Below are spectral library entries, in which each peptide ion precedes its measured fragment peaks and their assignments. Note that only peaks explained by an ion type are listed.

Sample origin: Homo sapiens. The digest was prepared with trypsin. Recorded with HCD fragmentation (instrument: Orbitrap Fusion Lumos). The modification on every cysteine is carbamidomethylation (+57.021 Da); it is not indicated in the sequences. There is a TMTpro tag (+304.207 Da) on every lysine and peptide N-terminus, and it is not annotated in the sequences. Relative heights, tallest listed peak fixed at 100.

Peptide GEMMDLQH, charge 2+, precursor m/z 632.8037
110.071 30 Imm-H
156.077 80 y(1)
247.075 5 int. MD
248.114 7 y(4)-NH3^2+
266.125 8 y(2)-H2O
267.109 19 y(2)-NH3
284.135 3 y(2)
305.214 3 whole tag
362.236 5 b(1)
397.219 4 y(3)
491.279 14 b(2)
594.324 3 a(3)
622.319 27 b(3)
624.289 4 prec-NH3^2+
725.364 3 a(4)
753.359 10 b(4)
868.385 100 b(5)
953.473 7 a(6)
981.468 28 b(6)
1081.531 5 a(7)
1109.527 14 b(7)
Assignment confidence: firm, 99%